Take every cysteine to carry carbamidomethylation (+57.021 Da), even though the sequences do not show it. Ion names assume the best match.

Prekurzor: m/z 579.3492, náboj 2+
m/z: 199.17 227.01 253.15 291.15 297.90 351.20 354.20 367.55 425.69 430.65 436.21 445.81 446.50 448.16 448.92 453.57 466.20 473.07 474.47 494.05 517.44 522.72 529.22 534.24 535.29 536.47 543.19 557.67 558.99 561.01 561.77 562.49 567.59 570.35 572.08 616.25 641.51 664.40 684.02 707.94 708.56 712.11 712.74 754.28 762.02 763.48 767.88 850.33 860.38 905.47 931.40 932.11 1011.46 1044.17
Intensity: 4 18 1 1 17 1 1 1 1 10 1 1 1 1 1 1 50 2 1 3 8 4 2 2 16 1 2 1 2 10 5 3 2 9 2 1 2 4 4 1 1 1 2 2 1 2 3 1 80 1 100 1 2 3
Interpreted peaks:
mz,ion
199.17,a2+
227.01,b2+
297.90,b3+
430.65,y8++
466.20,y9++
494.05,b5+
517.44,y5+
522.72,y10++
570.35,precursor-H2O++
664.40,y6+
860.38,y8+
931.40,y9+
Leading candidate: IIAPVFADLAK (prob. 0.99)
Formula: C56H92N12O14; Precursor error: -1.5 ppm; Backbone bonds with an ion: 5 of 10; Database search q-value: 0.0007; Protein match: Phloem sap 13 kDa protein 1 (RTRXH2, Q9FRT3); Protein positions: 51-61; Species: Oryza sativa; Residues whose order the peaks leave open: P4-V5, A7-K11

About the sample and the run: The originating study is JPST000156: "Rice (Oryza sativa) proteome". Sample organism: Oryza sativa. Sample conditions: material: undifferentiated cultured cells; extract: tryptic digest; fraction: SCX flow-through. Digestion: trypsin. Instrument: LTQ Orbitrap; fragmentation: CID. Fragment masses are of low resolution, good to about 0.5 m/z.